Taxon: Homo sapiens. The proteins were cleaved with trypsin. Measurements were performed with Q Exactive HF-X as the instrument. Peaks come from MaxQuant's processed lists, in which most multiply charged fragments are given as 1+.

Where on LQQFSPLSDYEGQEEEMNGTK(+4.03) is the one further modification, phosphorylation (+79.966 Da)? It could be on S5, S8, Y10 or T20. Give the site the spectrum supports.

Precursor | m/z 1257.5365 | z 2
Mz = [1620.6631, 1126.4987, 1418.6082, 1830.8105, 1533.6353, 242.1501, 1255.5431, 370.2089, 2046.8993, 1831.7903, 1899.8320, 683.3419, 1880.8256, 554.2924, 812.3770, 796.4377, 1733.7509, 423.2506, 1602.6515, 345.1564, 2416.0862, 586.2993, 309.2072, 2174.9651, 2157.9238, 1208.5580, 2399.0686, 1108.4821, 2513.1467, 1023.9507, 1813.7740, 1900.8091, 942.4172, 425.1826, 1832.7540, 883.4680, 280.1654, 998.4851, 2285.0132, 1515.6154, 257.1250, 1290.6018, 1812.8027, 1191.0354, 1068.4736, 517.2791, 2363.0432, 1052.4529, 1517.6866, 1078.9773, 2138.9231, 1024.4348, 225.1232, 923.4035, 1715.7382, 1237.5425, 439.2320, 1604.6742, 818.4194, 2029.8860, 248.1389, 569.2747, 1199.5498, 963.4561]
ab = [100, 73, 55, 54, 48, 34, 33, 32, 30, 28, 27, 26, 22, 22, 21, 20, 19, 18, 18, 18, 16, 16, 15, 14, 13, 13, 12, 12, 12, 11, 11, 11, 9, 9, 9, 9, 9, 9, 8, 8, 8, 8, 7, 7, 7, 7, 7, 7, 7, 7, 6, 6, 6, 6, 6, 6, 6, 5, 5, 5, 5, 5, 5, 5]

Putting the modification on S5 matches y14 at 1620.6631 and y16 at 1830.8105; putting it on S8 does not. Looking at y12 at 1418.6082, y14 at 1620.6631 and y16 at 1830.8105, the match is with S5, not with Y10. S5 accounts for y10 at 1126.4987, y12 at 1418.6082 and y14 at 1620.6631, which T20 cannot do. The modification is on S5: LQQFS(+79.97)PLSDYEGQEEEMNGTK(+4.03).

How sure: 99%
Peak identities: 225.1232: b2-NH3; 242.1501: b2; 257.1250: int. QQ; 309.2072: y3; 370.2089: b3; 423.2506: y4; 517.2791: b4; 554.2924: y5; 586.2993: b5-H3PO4; 796.4377: b7-H3PO4; 812.3770: y7; 883.4680: b8-H3PO4; 923.4035: y8-H2O; 1023.9507: y18-H3PO4^2+; 1052.4529: y9-NH3; 1108.4821: y10-H2O; 1126.4987: y10; 1208.5580: precursor-H3PO4^2+; 1237.5425: y11-H2O; 1255.5431: y11; 1290.6018: b11-H3PO4; 1418.6082: y12; 1515.6154: y13-H2O; 1533.6353: y13; 1602.6515: y14-H2O; 1620.6631: y14; 1715.7382: y15-H2O; 1733.7509: y15; 1812.8027: y16-H2O; 1813.7740: y16-NH3; 1830.8105: y16; 1899.8320: y17-H3PO4; 2046.8993: y18-H3PO4; 2174.9651: y19-H3PO4